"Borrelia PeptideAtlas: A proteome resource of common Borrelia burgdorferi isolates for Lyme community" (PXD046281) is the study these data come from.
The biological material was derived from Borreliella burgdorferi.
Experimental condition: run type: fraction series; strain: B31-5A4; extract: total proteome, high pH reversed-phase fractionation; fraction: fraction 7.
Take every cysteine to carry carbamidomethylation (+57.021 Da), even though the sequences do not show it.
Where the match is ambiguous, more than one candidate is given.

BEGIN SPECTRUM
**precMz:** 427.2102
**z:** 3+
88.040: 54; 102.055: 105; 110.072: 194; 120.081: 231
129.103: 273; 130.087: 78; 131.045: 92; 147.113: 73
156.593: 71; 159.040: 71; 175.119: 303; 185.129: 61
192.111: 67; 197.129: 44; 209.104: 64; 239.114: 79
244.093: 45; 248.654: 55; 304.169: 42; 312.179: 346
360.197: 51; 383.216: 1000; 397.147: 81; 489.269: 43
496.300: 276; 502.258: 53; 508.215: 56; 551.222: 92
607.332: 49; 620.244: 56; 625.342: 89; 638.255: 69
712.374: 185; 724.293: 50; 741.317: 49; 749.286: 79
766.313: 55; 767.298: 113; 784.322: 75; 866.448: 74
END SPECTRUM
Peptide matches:
#1 (+42.01)-RT(+79.97)KEIFAHR: more likely than not
#2 (+42.01)-RT(+79.97)KEFIAHR: less likely
Two adjacent residues could be the other way round.
Annotation, assuming the first: imm(E) (102.055), imm(H) (110.072), imm(F) (120.081), y(2)^2 (156.593), y(1) (175.119), y(3)^2 (192.111), int AH (209.104), y(2) (312.179), y(3) (383.216), b(4)-NH3 (620.244)